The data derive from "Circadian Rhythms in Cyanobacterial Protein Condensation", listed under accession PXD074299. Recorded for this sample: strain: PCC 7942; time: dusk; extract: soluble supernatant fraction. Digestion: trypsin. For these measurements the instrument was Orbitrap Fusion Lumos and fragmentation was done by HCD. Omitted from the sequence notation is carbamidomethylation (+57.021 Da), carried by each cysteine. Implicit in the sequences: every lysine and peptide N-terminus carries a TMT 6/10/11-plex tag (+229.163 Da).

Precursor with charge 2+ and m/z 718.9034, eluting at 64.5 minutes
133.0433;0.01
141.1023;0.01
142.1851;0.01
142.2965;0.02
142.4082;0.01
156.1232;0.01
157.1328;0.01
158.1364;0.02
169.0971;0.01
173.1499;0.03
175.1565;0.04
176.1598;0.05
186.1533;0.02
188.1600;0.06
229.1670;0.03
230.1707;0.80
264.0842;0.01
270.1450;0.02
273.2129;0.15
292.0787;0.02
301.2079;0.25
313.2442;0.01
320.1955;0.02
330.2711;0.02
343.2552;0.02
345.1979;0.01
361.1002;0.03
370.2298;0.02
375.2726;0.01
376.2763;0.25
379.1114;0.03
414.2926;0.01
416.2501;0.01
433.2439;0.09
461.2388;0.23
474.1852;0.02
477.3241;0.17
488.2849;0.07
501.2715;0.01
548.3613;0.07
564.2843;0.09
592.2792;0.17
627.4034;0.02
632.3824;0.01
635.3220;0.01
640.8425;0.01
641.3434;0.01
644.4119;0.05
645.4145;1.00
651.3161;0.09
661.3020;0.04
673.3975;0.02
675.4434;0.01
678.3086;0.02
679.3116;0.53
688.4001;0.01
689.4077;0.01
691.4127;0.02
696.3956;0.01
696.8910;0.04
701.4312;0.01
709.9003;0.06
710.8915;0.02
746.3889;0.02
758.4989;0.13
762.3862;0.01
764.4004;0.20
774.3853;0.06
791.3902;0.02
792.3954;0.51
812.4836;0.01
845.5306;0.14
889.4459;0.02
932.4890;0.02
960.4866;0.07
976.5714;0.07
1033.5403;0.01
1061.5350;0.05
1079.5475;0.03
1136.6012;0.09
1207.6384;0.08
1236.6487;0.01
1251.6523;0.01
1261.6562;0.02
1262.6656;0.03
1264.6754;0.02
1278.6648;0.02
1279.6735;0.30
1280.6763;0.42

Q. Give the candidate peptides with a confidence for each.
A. {"ACMSLPATK": "99%"}

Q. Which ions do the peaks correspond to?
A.
mz,ion
133.0433,Imm-C(cam)
141.1023,internal PA-CO
169.0971,internal PA
230.1707,whole tag
264.0842,internal CM-CO
270.1450,internal PAT
273.2129,a1
292.0787,internal CM
301.2079,b1
361.1002,internal CMS-H2O
376.2763,y1
379.1114,internal CMS
433.2439,a2
461.2388,b2
477.3241,y2
548.3613,y3
564.2843,a3
592.2792,b3
627.4034,y4-H2O
645.4145,y4
651.3161,a4
661.3020,b4-H2O
679.3116,b4
709.9003,precursor-H2O 2+
758.4989,y5
764.4004,a5
774.3853,b5-H2O
792.3954,b5
845.5306,y6
889.4459,b6
932.4890,a7
960.4866,b7
976.5714,y7
1033.5403,a8
1061.5350,b8
1136.6012,y8